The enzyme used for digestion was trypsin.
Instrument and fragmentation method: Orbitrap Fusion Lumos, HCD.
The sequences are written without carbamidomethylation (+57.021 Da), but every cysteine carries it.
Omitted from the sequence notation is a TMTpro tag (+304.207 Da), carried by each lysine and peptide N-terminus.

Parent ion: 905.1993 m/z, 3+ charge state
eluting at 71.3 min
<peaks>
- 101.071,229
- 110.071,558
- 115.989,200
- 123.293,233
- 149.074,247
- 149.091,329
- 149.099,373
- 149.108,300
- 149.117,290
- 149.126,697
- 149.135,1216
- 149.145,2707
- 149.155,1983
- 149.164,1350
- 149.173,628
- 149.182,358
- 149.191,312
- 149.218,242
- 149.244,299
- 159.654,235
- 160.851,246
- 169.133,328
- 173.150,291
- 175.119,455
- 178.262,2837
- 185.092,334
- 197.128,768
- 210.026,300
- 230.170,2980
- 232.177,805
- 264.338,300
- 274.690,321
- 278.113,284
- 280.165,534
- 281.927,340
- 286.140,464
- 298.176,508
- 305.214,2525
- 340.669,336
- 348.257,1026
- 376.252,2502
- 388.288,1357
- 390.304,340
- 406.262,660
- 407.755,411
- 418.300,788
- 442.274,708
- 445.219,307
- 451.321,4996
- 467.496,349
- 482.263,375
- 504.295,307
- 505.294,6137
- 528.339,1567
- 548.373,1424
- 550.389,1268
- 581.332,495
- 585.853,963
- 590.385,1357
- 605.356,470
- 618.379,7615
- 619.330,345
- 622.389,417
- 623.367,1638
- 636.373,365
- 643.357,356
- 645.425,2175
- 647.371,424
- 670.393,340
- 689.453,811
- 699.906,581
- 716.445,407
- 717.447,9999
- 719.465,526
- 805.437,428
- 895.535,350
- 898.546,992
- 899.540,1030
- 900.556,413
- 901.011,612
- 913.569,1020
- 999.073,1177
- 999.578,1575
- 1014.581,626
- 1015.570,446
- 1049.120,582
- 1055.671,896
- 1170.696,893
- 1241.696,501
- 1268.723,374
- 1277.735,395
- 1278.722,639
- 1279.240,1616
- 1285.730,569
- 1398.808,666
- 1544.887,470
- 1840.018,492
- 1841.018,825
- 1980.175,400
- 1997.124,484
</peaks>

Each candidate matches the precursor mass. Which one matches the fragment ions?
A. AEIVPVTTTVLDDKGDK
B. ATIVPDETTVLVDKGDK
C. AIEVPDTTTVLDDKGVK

Answer: A

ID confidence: 99%
Peaks accounted for: 169.13 = internal VP-CO; 197.13 = internal VP; 280.17 = internal PVT-H2O; 298.18 = internal PVT; 305.21 = tag ion; 348.26 = a1; 376.25 = b1; 451.32 = y1; 505.29 = b2; 528.34 = y4^2+; 585.85 = y5^2+; 590.39 = a3; 605.36 = y3-H2O; 618.38 = b3; 623.37 = y3; 689.45 = a4; 699.91 = y7^2+; 717.45 = b4; 901.01 = y11^2+; 913.57 = b6; 999.07 = y13^2+; 999.58 = y13^2+ 13C; 1055.67 = y4; 1170.70 = y5; 1285.73 = y6; 1398.81 = y7